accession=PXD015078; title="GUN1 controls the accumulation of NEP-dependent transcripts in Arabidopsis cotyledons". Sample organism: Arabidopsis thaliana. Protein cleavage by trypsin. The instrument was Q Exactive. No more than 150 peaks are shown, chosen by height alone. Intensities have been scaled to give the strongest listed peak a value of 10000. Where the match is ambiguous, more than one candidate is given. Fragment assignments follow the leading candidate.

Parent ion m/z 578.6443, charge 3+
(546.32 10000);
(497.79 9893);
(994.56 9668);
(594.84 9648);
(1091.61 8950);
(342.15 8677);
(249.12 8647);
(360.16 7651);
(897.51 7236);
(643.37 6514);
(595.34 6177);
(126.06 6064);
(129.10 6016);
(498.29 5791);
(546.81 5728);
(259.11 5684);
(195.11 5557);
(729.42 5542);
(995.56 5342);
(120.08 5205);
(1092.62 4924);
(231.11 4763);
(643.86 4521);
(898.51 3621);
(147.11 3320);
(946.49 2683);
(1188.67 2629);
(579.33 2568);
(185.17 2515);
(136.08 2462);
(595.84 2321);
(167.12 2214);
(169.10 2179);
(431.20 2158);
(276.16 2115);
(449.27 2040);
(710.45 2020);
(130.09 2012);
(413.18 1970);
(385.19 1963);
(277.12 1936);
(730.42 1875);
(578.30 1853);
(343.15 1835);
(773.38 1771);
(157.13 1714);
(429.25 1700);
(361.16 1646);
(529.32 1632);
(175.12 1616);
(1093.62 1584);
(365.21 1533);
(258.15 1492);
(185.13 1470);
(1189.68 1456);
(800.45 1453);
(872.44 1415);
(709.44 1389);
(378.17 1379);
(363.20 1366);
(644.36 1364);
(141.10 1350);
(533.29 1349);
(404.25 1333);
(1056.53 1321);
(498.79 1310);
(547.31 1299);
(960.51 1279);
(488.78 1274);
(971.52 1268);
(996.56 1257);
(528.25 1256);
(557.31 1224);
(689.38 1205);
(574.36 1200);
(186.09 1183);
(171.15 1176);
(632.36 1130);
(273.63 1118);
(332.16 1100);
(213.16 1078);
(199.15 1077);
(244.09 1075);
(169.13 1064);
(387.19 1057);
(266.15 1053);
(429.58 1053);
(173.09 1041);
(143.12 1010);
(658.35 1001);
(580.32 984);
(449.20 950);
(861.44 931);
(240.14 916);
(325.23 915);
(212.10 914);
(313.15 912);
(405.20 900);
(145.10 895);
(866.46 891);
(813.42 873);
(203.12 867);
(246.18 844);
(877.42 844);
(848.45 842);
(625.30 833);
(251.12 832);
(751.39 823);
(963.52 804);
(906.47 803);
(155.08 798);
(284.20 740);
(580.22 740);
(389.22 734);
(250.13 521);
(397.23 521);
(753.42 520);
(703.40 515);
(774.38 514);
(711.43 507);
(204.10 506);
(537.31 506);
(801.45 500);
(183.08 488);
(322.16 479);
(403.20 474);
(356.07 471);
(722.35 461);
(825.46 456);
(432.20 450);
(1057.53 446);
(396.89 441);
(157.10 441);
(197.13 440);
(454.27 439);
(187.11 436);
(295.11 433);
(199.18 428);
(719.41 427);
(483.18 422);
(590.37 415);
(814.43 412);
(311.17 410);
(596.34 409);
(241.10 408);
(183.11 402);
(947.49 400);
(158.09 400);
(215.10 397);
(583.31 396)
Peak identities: 147.11: y(1), 276.16: y(2), 405.20: y(3), 533.29: y(4), 632.36: y(5), 729.42: y(6), 365.21: y(6)(2+), 800.45: y(7), 897.51: y(8), 449.27: y(8)(2+), 994.56: y(9), 497.79: y(9)(2+), 1091.61: y(10), 546.32: y(10)(2+), 1188.67: y(11), 594.84: y(11)(2+), 643.37: y(12)(2+), 277.12: b(2), 378.17: b(3), 449.20: b(4), 129.10: y(1)-H2O, 130.09: y(1)-NH3, 258.15: y(2)-H2O, 387.19: y(3)-H2O, 488.78: y(9)-H2O(2+), 537.31: y(10)-H2O(2+), 259.11: b(2)-H2O, 360.16: b(3)-H2O, 431.20: b(4)-H2O, 528.25: b(5)-H2O, 625.30: b(6)-H2O, 722.35: b(7)-H2O, 249.12: a(2), 141.10: internal-AP-CO, 145.10: internal-TA-CO, 155.08: internal-TA-H2O, 167.12: internal-PP-CO, 169.10: internal-AP, 169.13: internal-PV-CO, 173.09: internal-TA, 195.11: internal-PP, 197.13: internal-PV, 266.15: internal-APP, 325.23: internal-PVK, 363.20: internal-APPP, 454.27: internal-PVKE, 557.31: internal-PPPPPA, 583.31: internal-PVKEE, 590.37: internal-PPAPVK, 120.08: F immonium, 250.13: a(2)+i, 361.16: b(3)-H2O+i, 432.20: b(4)-H2O+i, 498.29: y(9)(2+)+i, 498.79: y(9)(2+)+2i, 546.81: y(10)(2+)+i, 547.31: y(10)(2+)+2i, 595.34: y(11)(2+)+i, 595.84: y(11)(2+)+2i, 596.34: y(11)(2+)+3i, 643.86: y(12)(2+)+i, 644.36: y(12)(2+)+2i, 730.42: y(6)+i, 898.51: y(8)+i, 995.56: y(9)+i, 996.56: y(9)+2i, 1092.62: y(10)+i, 1093.62: y(10)+2i, 1189.68: y(11)+i
Plausible peptides:
- EFTAPPPPPAPVKEEK - 99%
Modified residues: none | Molecular formula: C81H124N18O24 | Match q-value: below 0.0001 | Observed mass: 1732.911 Da | Order taken from the database: E1-F2